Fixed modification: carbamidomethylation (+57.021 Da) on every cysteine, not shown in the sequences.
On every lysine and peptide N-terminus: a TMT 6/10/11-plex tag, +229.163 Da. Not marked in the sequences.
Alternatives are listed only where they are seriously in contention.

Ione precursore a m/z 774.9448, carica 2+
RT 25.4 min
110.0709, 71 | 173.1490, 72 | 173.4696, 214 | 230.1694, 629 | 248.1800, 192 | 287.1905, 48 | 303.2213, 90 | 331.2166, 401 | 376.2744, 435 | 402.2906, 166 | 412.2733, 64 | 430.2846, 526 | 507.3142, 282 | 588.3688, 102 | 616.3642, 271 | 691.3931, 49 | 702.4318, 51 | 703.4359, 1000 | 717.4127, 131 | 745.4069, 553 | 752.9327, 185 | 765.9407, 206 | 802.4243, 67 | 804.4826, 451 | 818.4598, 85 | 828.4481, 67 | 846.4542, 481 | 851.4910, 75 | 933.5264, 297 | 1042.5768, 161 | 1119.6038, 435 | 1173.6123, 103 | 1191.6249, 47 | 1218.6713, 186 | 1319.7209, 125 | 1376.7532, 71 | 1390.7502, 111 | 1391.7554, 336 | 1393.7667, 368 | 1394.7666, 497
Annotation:
376.2744: y1 +K
507.3142: y2 +M
703.4359: y4 +PV
804.4826: y5 +T
933.5264: y6 +E
1119.6038: y7 +W
1218.6713: y8 +V
331.2166: b1 +T
430.2846: b2 +V
616.3642: b3 +W
745.4069: b4 +E
846.4542: b5 +T
1042.5768: b7 +PV
1173.6123: b8 +M
412.2733: b2-H2O
828.4481: b5-H2O
303.2213: a1
402.2906: a2
588.3688: a3
717.4127: a4
818.4598: a5
765.9407: p-H2O^2
230.1694: intact tag
Best hit: TVWETPVMK, confident
Modified residues: only the fixed ones
Theoretical neutral mass: 1547.8787 Da
Mass error: -2.4 ppm
Intensity explained: 73%
Backbone bonds with an ion: 7 of 8
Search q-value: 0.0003
Protein match: Mitochondrial import inner membrane translocase subunit TIM44 (CTHT_0056450, G0SC98)
Protein positions: 214-222
Order not fixed by the main ion series: P6-V7

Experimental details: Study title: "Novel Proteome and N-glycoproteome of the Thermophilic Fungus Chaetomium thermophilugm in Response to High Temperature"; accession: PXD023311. The biological material was derived from Thermochaetoides thermophila. Conditions of this sample: strain: CGMCC 3.17990; material: mycelium; medium: CCM medium; time: 3 days growth; temperature: 30, 50 and 55 °C mixed in one TMT set; fraction: 12. Proteins were digested with trypsin. The fragmentation method was HCD, and the measurements were made on Q Exactive Plus.